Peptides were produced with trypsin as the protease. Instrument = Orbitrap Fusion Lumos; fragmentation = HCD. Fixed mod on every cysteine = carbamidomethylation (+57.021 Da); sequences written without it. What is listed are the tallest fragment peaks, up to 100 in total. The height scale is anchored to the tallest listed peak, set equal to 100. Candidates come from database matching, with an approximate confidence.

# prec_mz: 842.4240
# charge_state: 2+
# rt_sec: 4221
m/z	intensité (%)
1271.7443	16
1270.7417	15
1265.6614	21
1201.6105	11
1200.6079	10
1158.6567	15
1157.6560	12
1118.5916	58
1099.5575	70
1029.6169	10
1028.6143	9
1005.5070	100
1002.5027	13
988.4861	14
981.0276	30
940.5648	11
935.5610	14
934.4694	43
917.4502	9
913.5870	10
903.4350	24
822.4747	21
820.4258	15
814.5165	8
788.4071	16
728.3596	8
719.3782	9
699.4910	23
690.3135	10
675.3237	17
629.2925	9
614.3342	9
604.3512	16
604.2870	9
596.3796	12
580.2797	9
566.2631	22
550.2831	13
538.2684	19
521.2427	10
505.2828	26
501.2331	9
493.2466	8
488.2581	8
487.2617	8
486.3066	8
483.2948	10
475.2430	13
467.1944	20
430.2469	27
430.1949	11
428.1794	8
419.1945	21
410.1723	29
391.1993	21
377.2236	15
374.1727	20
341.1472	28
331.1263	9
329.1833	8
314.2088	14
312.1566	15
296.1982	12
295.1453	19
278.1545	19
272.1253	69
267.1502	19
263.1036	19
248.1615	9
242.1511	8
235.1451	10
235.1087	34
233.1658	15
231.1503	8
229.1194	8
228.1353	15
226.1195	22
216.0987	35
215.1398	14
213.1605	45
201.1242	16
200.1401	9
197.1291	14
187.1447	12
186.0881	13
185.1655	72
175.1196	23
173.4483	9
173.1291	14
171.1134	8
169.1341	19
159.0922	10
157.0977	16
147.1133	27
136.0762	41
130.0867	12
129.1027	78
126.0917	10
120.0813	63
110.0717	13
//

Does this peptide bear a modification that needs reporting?
No.

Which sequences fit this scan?
1. GVDFFIANTDVQVMK	very strong, 99%

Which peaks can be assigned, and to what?
m/z 120.0813: immonium F
m/z 129.1027: a2+
m/z 130.0867: y1-NH3+
m/z 147.1133: y1+
m/z 157.0977: b2+
m/z 272.1253: b3+
m/z 278.1545: y2+
m/z 331.1263: int NTD
m/z 377.2236: y3+
m/z 391.1993: a4+
m/z 410.1723: int DFF
m/z 419.1945: b4+
m/z 430.1949: int NTDV
m/z 488.2581: y4-NH3+
m/z 505.2828: y4+
m/z 538.2684: a5+
m/z 566.2631: b5+
m/z 604.3512: y5+
m/z 719.3782: y6+
m/z 820.4258: y7+
m/z 917.4502: y8-NH3+
m/z 934.4694: y8+
m/z 988.4861: y9-NH3+
m/z 1005.5070: y9+
m/z 1118.5916: y10+
m/z 1265.6614: y11+
Probably mixed in: LVTLDNEADNATATPVDLAEWGGR, 3+, precursor 843.41. Ions: y1+ 175.1196, b2+ 213.1605, b3+ 314.2088, y4+ 475.2430, y5+ 604.2870, y6+ 675.3237, y7+ 788.4071, y8+ 903.4350, y9+ 1002.5027, y10+ 1099.5575, y11+ 1200.6079